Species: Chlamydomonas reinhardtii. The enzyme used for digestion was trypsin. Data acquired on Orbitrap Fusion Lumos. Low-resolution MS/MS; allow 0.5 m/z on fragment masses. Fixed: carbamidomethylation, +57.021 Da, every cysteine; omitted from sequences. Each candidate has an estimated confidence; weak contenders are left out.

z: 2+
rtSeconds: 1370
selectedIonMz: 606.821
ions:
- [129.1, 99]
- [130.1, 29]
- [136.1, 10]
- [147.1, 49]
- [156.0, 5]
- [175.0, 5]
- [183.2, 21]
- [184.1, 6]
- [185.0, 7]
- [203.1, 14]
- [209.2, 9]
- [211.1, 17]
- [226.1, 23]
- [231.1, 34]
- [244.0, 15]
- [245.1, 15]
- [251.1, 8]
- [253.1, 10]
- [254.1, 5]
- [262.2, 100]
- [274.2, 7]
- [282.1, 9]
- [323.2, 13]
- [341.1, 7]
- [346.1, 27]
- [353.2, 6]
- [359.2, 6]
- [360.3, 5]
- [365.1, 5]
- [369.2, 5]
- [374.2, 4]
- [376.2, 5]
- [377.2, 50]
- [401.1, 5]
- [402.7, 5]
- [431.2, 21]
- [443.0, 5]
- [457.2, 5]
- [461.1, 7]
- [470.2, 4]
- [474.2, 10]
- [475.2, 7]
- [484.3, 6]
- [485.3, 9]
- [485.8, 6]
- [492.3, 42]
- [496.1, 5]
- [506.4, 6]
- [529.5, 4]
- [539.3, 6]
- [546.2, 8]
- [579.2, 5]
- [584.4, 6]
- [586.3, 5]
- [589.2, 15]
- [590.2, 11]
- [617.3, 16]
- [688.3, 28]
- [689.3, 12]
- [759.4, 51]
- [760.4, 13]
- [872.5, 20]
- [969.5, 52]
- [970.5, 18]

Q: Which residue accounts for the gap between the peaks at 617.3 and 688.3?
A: The peaks are 71.0 apart, matching alanine (A) with residue mass 71.0.

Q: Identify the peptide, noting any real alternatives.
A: DKPLAAADAGGAR (0.99)

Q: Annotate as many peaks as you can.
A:
ion	m/z
y1	175.0
y5	431.2
y6	546.2
y7	617.3
y8	688.3
y9	759.4
y10	872.5
y11	969.5
y11²⁺	485.3
b2	244.0
b3	341.1
b2-H2O	226.1
b3-H2O	323.2
y8+i	689.3
y9+i	760.4
y11+i	970.5

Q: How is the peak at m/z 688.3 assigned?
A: That peak, m/z 688.3, is y8: the last 8 residues (AADAGGAR), charge 1+.

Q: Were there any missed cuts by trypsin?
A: There are none.